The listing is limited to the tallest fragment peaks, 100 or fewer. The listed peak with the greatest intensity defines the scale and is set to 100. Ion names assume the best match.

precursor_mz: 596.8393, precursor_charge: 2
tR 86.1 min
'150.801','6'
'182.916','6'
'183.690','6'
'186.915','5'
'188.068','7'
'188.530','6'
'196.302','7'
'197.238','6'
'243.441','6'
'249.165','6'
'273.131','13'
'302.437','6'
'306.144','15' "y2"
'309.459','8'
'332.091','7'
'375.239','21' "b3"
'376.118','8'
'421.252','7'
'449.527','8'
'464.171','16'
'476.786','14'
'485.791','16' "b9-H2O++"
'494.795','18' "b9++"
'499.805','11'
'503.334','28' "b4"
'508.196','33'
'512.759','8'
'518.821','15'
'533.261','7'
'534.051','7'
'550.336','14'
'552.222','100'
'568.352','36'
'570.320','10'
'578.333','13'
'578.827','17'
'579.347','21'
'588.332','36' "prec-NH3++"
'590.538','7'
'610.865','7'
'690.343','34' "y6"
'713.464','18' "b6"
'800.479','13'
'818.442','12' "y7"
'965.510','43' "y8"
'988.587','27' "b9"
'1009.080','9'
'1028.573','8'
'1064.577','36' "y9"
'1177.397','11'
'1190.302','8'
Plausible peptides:
1) KVFKPISSTW | 99%
Chemical formula: C58H89N13O14; Calculated monoisotopic mass: 1191.6652 Da; Precursor error: -1.0 ppm; Bonds covered: 7 of 9; Protein match: Dual E2 ubiquitin-conjugating enzyme/E3 ubiquitin-protein ligase BIRC6 (BIRC6, Q9NR09); Protein's organism: Homo sapiens; Observed mass: 1191.664 Da; Order taken from the database: P5-I6

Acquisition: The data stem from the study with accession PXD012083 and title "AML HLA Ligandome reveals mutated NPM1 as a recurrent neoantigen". Organism: Homo sapiens. Sample conditions: material: peripheral blood mononuclear cells; clinical group: acute myeloid leukemia; extract: HLA-bound peptides (immunoprecipitation). The analysis was done without digesting the sample with a protease. MS/MS fragmentation: CID.